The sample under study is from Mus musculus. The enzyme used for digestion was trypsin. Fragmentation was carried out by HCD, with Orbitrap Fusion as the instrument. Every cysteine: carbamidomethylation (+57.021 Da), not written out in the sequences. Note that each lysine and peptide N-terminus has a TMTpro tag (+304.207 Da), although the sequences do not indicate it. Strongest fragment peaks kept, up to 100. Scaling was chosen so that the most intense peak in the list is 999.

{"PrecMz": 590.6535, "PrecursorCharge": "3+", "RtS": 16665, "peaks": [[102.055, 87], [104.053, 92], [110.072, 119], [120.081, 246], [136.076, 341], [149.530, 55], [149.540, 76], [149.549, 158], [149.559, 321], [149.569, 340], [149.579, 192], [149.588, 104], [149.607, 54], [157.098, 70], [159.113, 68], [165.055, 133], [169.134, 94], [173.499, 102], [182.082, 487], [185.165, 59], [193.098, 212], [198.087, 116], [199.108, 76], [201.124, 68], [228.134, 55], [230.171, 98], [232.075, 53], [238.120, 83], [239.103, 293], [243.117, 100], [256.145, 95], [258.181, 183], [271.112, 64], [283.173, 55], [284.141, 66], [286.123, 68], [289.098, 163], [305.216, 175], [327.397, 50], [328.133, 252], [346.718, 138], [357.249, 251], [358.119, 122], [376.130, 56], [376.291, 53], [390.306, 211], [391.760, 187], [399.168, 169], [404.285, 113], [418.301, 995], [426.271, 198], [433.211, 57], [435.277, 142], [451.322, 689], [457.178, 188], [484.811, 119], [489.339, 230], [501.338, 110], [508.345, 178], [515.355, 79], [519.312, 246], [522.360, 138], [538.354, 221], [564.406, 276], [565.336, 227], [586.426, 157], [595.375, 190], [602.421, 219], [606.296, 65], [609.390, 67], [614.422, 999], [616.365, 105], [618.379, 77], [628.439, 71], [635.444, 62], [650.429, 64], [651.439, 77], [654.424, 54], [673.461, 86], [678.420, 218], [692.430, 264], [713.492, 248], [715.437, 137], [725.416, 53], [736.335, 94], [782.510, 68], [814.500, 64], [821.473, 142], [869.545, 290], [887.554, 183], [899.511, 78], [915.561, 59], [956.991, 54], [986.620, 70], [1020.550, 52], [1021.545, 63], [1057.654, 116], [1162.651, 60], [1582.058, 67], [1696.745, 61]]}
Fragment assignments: Imm-Y = 136.076 | y1 = 182.082 | y2 = 239.103 | internal-ACG = 289.098 | intact tag = 305.216 | internal-CGAS = 376.130 | a1 = 390.306 | b1 = 418.301 | b2 = 515.355 | a3 = 586.426 | b3 = 614.422 | b4 = 713.492 | b5-H2O = 782.510 | b6-H2O = 869.545 | b6 = 887.554 | b7 = 986.620 | b8 = 1057.654
Interpretation: LPVVSSVACGASVGY
Certainty: 99%
Modified residues: only the fixed ones
Molecular formula: C72[13C]7H129N17[15N]2O24S
Calculated monoisotopic mass: 1768.9354 Da
Precursor error: +1.8 ppm
Matched intensity: 32%
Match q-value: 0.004
Precursor neutral mass: 1768.939 Da
Order not shown by the fragments: C9-V13